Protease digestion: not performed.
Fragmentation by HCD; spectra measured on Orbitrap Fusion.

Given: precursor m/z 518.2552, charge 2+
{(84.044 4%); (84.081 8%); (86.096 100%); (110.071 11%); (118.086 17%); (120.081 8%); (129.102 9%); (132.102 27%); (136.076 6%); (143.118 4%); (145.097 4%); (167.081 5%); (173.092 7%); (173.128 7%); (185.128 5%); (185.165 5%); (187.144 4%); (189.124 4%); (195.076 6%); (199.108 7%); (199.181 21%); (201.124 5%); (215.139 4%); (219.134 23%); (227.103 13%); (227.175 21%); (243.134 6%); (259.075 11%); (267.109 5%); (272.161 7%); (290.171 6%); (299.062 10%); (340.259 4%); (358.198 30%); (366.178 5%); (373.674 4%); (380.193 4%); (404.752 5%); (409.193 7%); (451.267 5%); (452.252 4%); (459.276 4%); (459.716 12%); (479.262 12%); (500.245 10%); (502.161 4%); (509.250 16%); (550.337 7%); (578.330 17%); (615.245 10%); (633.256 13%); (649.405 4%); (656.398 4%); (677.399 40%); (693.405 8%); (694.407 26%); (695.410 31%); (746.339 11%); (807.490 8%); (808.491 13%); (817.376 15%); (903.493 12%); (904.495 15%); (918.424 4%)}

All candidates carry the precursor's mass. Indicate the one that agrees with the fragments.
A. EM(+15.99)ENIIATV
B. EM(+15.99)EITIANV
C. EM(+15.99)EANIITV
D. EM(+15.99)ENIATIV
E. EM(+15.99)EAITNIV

Option A, EM(+15.99)ENIIATV. b and y ions with a match: 7 for A, 2 for B, 4 for C, 3 for D and 2 for E.

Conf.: confident, 99%
Explained peaks: imm(E-H2O) (84.044); imm(L/I) (86.096); y1 (118.086); y2-H2O (201.124); y2 (219.134); b2-H2O (259.075); y3-H2O (272.161); y3 (290.171); b4-H2O (502.161); p-H2O^2+ (509.250); b5-H2O (615.245); b5 (633.256); b6 (746.339); b7 (817.376); b8 (918.424)
Likely interfering peptide: VLEHVVPEL, charge 2, m/z 517.80; its peaks: y1 (132.102); y3 (358.198); b4 (479.262); b5 (578.330); b6 (677.399); b8 (903.493)